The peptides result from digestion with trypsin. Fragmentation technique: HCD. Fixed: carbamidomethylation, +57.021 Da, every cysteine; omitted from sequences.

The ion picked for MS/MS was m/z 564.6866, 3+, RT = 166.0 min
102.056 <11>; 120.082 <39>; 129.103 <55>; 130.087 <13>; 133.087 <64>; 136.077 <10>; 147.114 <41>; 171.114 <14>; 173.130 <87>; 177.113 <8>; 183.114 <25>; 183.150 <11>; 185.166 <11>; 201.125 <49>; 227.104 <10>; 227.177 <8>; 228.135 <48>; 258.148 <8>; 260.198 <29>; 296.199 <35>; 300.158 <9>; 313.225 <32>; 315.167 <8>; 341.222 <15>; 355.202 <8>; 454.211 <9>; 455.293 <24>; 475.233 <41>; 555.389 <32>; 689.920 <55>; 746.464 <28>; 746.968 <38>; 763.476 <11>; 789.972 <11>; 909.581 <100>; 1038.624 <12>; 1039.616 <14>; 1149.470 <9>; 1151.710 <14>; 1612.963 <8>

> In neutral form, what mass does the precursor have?
Multiplying (m/z − 1.00728) by 3 gives a neutral mass of 1691.038 Da.

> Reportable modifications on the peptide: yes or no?
Yes, it carries deamidation on Q8.

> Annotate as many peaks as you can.
147.114 -> y(1) +K | 260.198 -> y(2) +L | 555.389 -> y(5) +PVV | 909.581 -> y(8) +PEK | 455.293 -> y(8) 2+ | 1038.624 -> y(9) +Q[+0.9840] | 1151.710 -> y(10) +L | 689.920 -> y(13) 2+ +GGL | 746.464 -> y(14) 2+ +L | 789.972 -> y(15) 2+ +S | 201.125 -> b(2) +LS | 129.103 -> y(1)-H2O | 130.087 -> y(1)-NH3 | 183.114 -> b(2)-H2O | 296.199 -> b(3)-H2O | 173.130 -> a(2) | 171.114 -> internal-LG | 227.104 -> internal-Q[+0.9840]P | 227.177 -> internal-LL | 228.135 -> internal-LGG | 258.148 -> internal-EK | 315.167 -> internal-SLGG | 341.222 -> internal-LGGL | 355.202 -> internal-PEK | 102.056 -> imm E | 746.968 -> y(14) 2+ isotope

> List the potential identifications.
LSLGGLLQ[+0.9840]PEKPVVLK, high, 99%

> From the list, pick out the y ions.
y1, y2, y5, y8, y9, y10, y13, y14 and y15.

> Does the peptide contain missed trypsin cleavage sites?
There are none.

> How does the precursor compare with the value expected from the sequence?
The error is +8.7 ppm, given a calculated m/z of 564.6817.